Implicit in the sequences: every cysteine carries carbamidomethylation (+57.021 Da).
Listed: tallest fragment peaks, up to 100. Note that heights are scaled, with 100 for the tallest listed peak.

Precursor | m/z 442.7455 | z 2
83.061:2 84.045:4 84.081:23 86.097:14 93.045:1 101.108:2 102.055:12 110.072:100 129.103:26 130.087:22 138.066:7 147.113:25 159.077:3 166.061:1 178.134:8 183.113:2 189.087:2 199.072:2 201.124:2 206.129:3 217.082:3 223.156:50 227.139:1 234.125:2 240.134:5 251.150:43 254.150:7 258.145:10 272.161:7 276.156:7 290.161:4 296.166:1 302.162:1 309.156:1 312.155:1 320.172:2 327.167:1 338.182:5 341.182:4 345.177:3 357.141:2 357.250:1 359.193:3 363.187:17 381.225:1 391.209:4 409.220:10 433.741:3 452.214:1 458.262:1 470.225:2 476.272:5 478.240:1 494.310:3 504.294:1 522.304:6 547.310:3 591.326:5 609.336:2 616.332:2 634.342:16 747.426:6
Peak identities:
mz,ion
147.11,y1 +K
276.16,y2 +E
363.19,y3 +S
476.27,y4 +L
547.31,y5 +A
634.34,y6 +S
747.43,y7 +L
251.15,b2 +HL
338.18,b3 +S
409.22,b4 +A
522.30,b5 +L
609.34,b6 +S
129.10,y1-H2O
130.09,y1-NH3
258.15,y2-H2O
345.18,y3-H2O
458.26,y4-H2O
616.33,y6-H2O
320.17,b3-H2O
391.21,b4-H2O
504.29,b5-H2O
591.33,b6-H2O
296.17,b6-H2O(2+)
223.16,a2
381.23,a4
494.31,a5
433.74,parent-H2O(2+)
159.08,int. SA
183.11,int. LS-H2O
189.09,int. SE-CO
199.07,int. SE-H2O
201.12,int. LS
217.08,int. SE
254.15,int. LSA-H2O
272.16,int. LSA
359.19,int. SALS
84.05,imm E-H2O
84.08,imm K-NH3
86.10,imm L/I
101.11,imm K
102.06,imm E
110.07,imm H
Shortlist:
1) HLSALSEK, very high
Mods: none
Theoretical neutral mass: 883.4763 Da
Matched intensity: 90%
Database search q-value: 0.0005
From protein: Apolipoprotein A-I (APOA1, A0A452S0P0)

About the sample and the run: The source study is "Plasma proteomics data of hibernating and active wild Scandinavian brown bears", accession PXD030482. Taxonomy: Ursus arctos arctos. Experimental condition: material: blood plasma (EDTA); extract: 50K MWCO filter permeate. The peptides result from digestion with trypsin. The spectra come from Q Exactive HF, and fragmentation was by HCD.